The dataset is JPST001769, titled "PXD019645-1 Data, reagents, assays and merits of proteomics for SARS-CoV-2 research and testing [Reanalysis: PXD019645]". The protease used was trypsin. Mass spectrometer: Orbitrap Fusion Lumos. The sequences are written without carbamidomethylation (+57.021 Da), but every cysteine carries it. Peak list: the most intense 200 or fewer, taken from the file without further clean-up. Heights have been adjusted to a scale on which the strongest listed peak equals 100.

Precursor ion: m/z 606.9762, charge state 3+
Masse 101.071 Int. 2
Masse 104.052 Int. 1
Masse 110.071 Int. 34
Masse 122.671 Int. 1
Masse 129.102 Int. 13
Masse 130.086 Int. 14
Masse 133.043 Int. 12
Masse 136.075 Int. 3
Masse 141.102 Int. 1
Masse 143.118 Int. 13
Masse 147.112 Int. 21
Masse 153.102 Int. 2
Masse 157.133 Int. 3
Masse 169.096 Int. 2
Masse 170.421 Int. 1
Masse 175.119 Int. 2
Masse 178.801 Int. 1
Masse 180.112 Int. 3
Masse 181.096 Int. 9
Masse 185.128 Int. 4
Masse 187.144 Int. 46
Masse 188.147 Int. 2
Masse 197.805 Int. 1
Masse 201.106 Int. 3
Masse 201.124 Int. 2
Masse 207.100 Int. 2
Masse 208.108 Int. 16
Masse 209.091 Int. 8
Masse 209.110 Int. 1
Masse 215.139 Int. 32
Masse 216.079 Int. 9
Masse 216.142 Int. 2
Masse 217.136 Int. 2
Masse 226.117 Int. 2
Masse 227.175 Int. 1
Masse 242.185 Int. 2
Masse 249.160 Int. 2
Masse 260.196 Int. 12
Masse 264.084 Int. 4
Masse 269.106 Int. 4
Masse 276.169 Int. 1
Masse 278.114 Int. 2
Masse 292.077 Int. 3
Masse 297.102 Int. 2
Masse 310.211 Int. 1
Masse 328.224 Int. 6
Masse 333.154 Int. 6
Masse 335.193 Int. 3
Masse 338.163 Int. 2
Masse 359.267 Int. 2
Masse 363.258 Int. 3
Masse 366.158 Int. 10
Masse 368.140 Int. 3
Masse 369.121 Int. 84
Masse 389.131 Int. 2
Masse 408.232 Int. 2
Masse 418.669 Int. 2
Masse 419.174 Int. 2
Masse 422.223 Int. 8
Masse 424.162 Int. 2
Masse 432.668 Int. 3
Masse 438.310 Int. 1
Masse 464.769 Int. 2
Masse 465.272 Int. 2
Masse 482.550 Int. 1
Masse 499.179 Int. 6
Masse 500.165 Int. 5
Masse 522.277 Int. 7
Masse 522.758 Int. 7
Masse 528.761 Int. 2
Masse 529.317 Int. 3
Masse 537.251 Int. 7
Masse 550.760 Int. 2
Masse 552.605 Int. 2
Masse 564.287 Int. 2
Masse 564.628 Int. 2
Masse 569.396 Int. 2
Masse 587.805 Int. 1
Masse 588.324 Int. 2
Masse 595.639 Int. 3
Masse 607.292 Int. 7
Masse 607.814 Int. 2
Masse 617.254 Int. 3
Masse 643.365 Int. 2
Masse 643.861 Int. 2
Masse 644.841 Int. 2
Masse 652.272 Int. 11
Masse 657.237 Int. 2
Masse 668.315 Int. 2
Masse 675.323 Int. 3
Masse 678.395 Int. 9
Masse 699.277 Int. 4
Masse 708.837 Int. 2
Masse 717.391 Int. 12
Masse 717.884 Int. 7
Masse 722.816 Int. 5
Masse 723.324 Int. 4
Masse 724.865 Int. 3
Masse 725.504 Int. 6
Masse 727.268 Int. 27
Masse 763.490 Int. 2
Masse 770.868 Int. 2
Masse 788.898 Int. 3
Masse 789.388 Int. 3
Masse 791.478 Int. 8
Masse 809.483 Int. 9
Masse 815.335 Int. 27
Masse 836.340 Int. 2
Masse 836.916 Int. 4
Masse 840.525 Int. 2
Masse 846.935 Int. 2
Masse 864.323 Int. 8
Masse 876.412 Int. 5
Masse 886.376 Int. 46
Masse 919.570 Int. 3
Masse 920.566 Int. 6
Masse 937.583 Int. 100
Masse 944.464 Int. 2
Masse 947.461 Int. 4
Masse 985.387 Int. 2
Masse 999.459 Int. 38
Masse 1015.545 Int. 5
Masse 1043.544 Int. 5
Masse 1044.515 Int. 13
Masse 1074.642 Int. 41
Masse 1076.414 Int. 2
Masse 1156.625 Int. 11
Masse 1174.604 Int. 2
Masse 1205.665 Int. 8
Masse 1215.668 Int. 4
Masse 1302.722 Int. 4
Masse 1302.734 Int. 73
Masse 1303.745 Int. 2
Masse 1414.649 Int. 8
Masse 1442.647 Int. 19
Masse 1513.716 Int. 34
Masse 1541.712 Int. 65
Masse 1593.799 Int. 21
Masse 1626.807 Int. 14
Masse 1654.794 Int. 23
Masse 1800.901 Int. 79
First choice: QPCMPMHPDRPLVIK
Match confidence: firm, 99%
Alternatives: none in contention
Monoisotopic mass: 1817.9103 Da
Error: -1.9 ppm
Neutral mass: 1817.907 Da
Order taken from the database: P11-L12
Ion assignments: 101.071 = a1; 104.052 = M immonium; 110.071 = H immonium; 129.102 = y1-H2O; 130.086 = y1-NH3; 133.043 = C(cam) immonium; 147.112 = y1; 208.108 = b2-H2O; 209.091 = b2-NH3; 209.110 = b2-H2O isotope; 226.117 = b2; 242.185 = y2-H2O; 260.196 = y2; 264.084 = int CM-CO; 269.106 = int MH; 292.077 = int CM; 310.211 = int PLV; 359.267 = y3; 363.258 = y6 2+; 366.158 = int PMH; 368.140 = b3-H2O; 369.121 = b3-NH3; 389.131 = int PCM; 432.668 = b7-H2O 2+; 499.179 = b4-H2O; 500.165 = b4-NH3; 529.317 = y9-NH3 2+; 564.287 = y14 3+; 569.396 = y5; 617.254 = b10-NH3 2+; 643.365 = y11-NH3 2+; 643.861 = y11-NH3 2+ isotope; 678.395 = int PDRPLV; 717.391 = y12 2+; 725.504 = y6; 727.268 = b6-H2O; 788.898 = y13-NH3 2+; 836.916 = b14 2+; 840.525 = y7; 864.323 = b7-H2O; 919.570 = y8-H2O; 920.566 = y8-NH3; 937.583 = y8; 1074.642 = y9; 1076.414 = b9-H2O; 1205.665 = y10; 1302.734 = y11; 1303.745 = y11 isotope; 1442.647 = b12-H2O; 1541.712 = b13-H2O; 1593.799 = y13; 1654.794 = b14-H2O